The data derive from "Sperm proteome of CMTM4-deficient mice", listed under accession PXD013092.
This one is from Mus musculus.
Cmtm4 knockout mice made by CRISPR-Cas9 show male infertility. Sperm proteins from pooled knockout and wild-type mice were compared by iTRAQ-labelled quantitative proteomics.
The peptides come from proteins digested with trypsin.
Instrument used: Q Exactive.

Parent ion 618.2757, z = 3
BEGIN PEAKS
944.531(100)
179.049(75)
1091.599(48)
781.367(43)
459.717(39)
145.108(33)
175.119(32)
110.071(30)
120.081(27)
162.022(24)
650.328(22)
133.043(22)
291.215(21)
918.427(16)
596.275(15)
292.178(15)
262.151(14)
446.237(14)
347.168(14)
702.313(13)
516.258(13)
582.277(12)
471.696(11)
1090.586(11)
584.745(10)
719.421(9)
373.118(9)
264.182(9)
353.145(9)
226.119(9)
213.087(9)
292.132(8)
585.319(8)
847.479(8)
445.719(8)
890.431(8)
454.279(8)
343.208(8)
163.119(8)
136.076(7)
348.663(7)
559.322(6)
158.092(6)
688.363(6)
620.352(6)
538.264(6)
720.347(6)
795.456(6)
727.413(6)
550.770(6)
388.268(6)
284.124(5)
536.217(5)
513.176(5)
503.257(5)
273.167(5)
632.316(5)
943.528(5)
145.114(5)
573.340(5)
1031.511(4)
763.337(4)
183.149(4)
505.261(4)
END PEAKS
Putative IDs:
* [+144.1021]-QETFMHLC[+57.0215]PDASLC[+57.0215] 99%
Monoisotopic mass: 1851.8076 Da
Precursor error: -1.2 ppm
Matched intensity: 43%
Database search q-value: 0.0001
Source protein: Beta-defensin 25 (Defb25, Q30KN8)
Position in protein: 41-54
Taxon: Mus musculus
Precursor neutral mass: 1851.805 Da
Termini: one end was not made by the enzyme
Order taken from the database: E2-T3, P9-D10, A11-S12
Annotated peaks:
Imm-H	110.07
Imm-F	120.08
Imm-C(cam)	133.04
cleaved tag	145.11
y1	179.05
b1	273.17
int. PDA	284.12
y2	292.13
int. C[+57.0215]PD	373.12
b6++	459.72
b3	503.26
b7++	516.26
b8++	596.28
b4-H2O	632.32
b4	650.33
b10++	702.31
b5	781.37
a6	890.43
b6	918.43
b7	1031.51